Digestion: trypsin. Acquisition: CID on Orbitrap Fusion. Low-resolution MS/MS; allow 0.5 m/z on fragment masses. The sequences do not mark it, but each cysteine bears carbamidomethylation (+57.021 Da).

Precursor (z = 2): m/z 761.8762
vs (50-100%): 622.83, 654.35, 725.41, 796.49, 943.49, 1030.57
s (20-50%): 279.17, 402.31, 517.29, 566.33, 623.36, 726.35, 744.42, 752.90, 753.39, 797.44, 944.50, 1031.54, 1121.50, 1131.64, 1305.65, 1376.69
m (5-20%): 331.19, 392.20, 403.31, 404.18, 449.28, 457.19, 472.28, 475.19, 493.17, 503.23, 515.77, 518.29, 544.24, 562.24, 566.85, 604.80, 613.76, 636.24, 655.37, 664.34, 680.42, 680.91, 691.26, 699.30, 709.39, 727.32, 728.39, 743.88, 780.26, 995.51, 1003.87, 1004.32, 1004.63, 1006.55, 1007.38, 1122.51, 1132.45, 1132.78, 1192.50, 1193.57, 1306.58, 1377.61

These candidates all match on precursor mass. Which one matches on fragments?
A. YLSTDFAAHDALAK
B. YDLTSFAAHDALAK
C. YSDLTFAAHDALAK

The answer is YDLTSFAAHDALAK, option B.

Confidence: 0.99
Fragment matches: 1030.57 = y10, 796.49 = y8, 622.83 = y12^2, 725.41 = y7, 943.49 = y9, 654.35 = y6, 1131.64 = y11, 1031.54 = y10 13C, 752.90 = prec-H2O^2, 1376.69 = b13, 566.33 = y11^2, 402.31 = y4, 1305.65 = b12, 517.29 = y5, 1121.50 = b10, 944.50 = y9 13C, 797.44 = y8 13C, 726.35 = y7 13C, 279.17 = b2, 475.19 = b4-H2O, 1377.61 = b13 13C, 1006.55 = b9, 655.37 = y6 13C, 1306.58 = b12 13C, 680.42 = y13^2, 709.39 = b6-H2O, 392.20 = b3, 1122.51 = b10 13C, 493.17 = b4, 1192.50 = b11, 727.32 = b6, 1007.38 = b9 13C, 1132.45 = y11 13C, 331.19 = y3, 562.24 = b5-H2O, 515.77 = y10^2, 403.31 = y4 13C, 780.26 = b7-H2O, 699.30 = a6, 636.24 = y6-H2O, 472.28 = y9^2, 1193.57 = b11 13C, 728.39 = b6 13C, 518.29 = y5 13C